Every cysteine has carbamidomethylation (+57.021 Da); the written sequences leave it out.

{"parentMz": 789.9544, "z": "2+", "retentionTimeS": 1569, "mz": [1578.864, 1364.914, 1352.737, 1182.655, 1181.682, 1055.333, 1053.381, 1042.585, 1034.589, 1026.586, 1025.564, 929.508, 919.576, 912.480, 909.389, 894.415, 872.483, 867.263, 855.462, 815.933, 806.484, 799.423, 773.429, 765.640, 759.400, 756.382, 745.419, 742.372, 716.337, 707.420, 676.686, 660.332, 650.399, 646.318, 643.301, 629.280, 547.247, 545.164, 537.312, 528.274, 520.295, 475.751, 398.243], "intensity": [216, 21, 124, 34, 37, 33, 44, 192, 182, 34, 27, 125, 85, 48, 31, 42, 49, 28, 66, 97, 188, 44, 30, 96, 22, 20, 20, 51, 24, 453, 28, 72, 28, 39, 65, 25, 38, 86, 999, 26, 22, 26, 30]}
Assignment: LLGNFDLVGIPPAPR - 99%
Chemical formula: C74H119N19O19 | Mass error: +0.8 ppm | Bond coverage: 8 of 14 | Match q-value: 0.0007 | Observed mass: 1577.894 Da
Fragment assignments: 398.243 b4; 520.295 y5-NH3; 528.274 b5-NH3; 537.312 y5; 643.301 b6-NH3; 650.399 y6; 660.332 b6; 707.420 y7; 745.419 a7; 756.382 b7-NH3; 773.429 b7; 806.484 y8; 855.462 b8-NH3; 872.483 b8; 912.480 b9-NH3; 919.576 y9; 929.508 b9; 1025.564 b10-NH3; 1034.589 y10; 1042.585 b10; 1181.682 y11; 1352.737 y13

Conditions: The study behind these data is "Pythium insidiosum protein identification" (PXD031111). Material from Pythium sp. PV So7 was analysed. Sample conditions: strain: Pi-S; material: cell-free culture filtrate; medium: Sabouraud dextrose broth; time: 7 days; treatment: 25 °C (ambient temperature). The sample was digested using trypsin. Instrument for these spectra: Bruker Daltonics micrOTOF series.